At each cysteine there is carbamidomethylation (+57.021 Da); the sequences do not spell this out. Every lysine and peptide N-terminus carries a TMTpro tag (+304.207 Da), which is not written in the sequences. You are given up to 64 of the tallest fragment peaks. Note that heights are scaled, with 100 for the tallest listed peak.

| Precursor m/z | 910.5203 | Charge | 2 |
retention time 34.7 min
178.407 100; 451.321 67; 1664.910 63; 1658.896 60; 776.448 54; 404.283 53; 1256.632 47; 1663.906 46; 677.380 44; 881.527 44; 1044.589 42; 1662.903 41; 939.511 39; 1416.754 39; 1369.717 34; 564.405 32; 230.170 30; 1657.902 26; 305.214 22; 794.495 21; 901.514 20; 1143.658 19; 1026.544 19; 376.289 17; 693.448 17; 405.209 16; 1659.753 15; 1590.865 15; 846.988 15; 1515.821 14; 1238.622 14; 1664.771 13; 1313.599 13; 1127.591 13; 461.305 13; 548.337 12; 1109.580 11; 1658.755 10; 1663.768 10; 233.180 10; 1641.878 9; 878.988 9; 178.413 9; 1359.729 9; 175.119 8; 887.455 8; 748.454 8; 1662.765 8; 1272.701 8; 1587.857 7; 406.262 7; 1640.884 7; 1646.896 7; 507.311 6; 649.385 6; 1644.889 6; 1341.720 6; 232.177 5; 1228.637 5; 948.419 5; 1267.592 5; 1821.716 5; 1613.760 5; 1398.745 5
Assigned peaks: 451.321 [y_1+], 564.405 [y_2+], 693.448 [y_3+], 794.495 [y_4+], 881.527 [y_5+], 1044.589 [y_6+], 1143.658 [y_7+], 1272.701 [y_8+], 1359.729 [y_9+], 1416.754 [y_10+], 404.283 [b_1+], 461.305 [b_2+], 548.337 [b_3+], 677.380 [b_4+], 776.448 [b_5+], 939.511 [b_6+], 1026.544 [b_7+], 1127.591 [b_8+], 1256.632 [b_9+], 1369.717 [b_10+], 1341.720 [y_9-H2O+], 1398.745 [y_10-H2O+], 1109.580 [b_8-H2O+], 1238.622 [b_9-H2O+], 376.289 [a_1+], 649.385 [a_4+], 748.454 [a_5+], 1228.637 [a_9+], 901.514 [p-H2O++], 305.214 [intact tag]
Candidate sequences:
1. VGSEVYSTEIK - 99%
PTMs: only the fixed ones
Formula: C69[13C]14H136N14[15N]4O26
Matched intensity: 55%
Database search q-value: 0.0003
Species: Homo sapiens
Neutral mass: 1819.026 Da
Specificity: one end was not made by the enzyme
Order not shown by the fragments: none

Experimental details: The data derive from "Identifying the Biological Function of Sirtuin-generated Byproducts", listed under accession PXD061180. The origin of the sample is Homo sapiens. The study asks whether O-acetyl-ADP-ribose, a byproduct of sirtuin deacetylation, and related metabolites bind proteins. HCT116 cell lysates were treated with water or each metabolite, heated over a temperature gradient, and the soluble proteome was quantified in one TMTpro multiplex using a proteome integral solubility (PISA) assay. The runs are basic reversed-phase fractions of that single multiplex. The sample: strain: HCT116; material: cell lysate; extract: soluble fraction after 48-58 °C heat gradient; multiplexed treatments: water control, O-acetyl-ADP-ribose, ADP-ribose, nicotinamide, NAD, AMP (1 mM each). The enzyme used for digestion was trypsin. Instrument: Orbitrap Fusion Lumos, HCD.